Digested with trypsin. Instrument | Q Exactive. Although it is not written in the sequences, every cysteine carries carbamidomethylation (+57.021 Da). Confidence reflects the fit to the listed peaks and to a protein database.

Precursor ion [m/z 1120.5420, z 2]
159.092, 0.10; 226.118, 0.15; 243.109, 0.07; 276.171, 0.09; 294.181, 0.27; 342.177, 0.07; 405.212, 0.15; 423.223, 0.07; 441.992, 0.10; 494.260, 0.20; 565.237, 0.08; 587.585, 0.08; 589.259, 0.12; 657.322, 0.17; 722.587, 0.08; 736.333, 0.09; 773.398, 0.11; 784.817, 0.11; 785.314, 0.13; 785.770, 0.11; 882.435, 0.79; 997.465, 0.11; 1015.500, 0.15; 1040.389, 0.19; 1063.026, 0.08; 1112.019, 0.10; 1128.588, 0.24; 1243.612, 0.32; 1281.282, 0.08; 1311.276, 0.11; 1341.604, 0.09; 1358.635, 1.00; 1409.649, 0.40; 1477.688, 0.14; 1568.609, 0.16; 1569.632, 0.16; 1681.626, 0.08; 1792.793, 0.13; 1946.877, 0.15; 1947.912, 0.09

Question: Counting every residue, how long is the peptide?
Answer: Its length is 19 residues.

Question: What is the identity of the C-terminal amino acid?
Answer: Lysine, symbol K.

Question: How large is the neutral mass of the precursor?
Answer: Subtract 1.00728 from the m/z and multiply the result by 2: 2239.069 Da.

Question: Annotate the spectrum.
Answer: y2+ +FK 294.181, y3+ +E 423.223, y4+ +A 494.260, y5+ +Y 657.322, y7+ +PQ 882.435, y8+ +D 997.465, y18++ 1063.026, b7+ 773.398, b9+ +NQ 1015.500, b10+ +L 1128.588, b11+ +D 1243.612, b12+ +D 1358.635, b17+ 1946.877, y2-H2O+ 276.171, y3-H2O+ 405.212, b12-NH3+ 1341.604, p-NH3++ 1112.019, PQ internal 226.118, NQ internal 243.109, VNQ internal 342.177, PQYAE internal 589.259, PQYAEF internal 736.333

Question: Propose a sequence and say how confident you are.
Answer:
#1 DMSLRAVNQLDDPQYAEFK	highly likely

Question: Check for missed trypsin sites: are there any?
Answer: After R5; 1 in total.

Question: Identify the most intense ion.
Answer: For m/z 1358.635, the assignment is b12+: the first 12 residues (DMSLRAVNQLDD), charge 1+.